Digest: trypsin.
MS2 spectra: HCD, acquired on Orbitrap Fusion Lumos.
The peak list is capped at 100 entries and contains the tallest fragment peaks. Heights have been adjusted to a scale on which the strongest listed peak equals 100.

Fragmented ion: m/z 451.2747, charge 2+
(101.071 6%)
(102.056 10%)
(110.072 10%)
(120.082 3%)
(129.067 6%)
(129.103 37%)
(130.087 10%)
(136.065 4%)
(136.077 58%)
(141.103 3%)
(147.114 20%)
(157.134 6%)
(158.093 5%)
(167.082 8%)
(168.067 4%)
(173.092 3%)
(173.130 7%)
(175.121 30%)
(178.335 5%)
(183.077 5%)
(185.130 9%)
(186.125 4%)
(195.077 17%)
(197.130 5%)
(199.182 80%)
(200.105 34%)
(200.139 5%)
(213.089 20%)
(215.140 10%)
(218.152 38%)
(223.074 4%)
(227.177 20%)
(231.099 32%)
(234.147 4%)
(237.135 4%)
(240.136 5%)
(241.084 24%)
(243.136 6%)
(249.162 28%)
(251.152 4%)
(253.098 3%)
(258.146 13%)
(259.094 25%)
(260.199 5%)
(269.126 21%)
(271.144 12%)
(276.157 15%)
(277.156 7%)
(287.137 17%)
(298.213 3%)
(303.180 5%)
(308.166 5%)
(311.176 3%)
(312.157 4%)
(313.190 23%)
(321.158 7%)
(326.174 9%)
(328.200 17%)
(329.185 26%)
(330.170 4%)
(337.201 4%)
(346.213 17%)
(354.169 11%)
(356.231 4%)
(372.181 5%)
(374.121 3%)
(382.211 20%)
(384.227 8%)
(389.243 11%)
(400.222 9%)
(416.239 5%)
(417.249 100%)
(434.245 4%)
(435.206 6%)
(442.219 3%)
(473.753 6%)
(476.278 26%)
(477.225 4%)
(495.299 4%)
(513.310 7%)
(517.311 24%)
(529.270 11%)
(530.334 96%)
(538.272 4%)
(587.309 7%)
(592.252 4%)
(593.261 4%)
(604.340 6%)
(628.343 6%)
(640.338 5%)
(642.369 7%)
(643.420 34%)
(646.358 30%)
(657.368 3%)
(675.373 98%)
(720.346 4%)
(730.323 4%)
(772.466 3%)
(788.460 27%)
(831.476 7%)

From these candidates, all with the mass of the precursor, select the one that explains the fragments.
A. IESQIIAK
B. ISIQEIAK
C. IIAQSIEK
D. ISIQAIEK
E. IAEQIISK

IIAQSIEK, labeled C. Matched b and y ion counts: 5 for A, 3 for B, 10 for C, 5 for D and 4 for E.

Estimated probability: 99%
Fragment matches: immonium Q (101.071); immonium E (102.056); y1-H2O (129.103); y1-NH3 (130.087); y1 (147.114); a2 (199.182); b2 (227.177); y2-H2O (258.146); int(AQS-H2O) (269.126); y2 (276.157); int(AQS) (287.137); b3 (298.213); int(SIE-H2O) (312.157); int(IAQ) (313.190); y6-H2O++ (329.185); int(SIE) (330.170); y3 (389.243); int(IAQS) (400.222); y4 (476.278); b5-H2O (495.299); b5 (513.310); y5-NH3 (587.309); y5 (604.340); y6-H2O (657.368); y6 (675.373); y7 (788.460)